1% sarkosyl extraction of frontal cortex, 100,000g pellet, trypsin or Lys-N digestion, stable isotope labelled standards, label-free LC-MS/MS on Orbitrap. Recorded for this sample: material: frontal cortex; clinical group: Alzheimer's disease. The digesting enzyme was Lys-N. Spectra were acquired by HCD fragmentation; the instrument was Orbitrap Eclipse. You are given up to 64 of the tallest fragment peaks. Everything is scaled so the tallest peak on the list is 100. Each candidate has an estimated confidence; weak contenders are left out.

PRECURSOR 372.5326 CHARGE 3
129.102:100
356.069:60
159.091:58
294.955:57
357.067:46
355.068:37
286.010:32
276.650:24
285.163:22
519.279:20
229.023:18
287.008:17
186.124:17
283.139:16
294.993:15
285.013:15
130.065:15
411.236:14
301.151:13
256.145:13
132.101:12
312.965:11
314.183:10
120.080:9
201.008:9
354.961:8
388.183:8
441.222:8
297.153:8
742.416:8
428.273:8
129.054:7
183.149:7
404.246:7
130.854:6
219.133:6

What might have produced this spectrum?
KANPWDGKSL, 99%

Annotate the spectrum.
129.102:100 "?"
356.069:60 "?"
159.091:58 "Imm-W"
294.955:57 "?"
357.067:46 "?"
355.068:37 "?"
286.010:32 "?"
276.650:24 "?"
285.163:22 "?"
519.279:20 "y5+"
229.023:18 "?"
287.008:17 "?"
186.124:17 "?"
283.139:16 "?"
294.993:15 "?"
285.013:15 "?"
130.065:15 "?"
411.236:14 "b4+"
301.151:13 "?"
256.145:13 "?"
132.101:12 "y1+"
312.965:11 "?"
314.183:10 "b3+"
120.080:9 "?"
201.008:9 "?"
354.961:8 "?"
388.183:8 "?"
441.222:8 "?"
297.153:8 "b3-NH3+"
742.416:8 "?"
428.273:8 "?"
129.054:7 "?"
183.149:7 "?"
404.246:7 "y4+"
130.854:6 "?"
219.133:6 "y2+"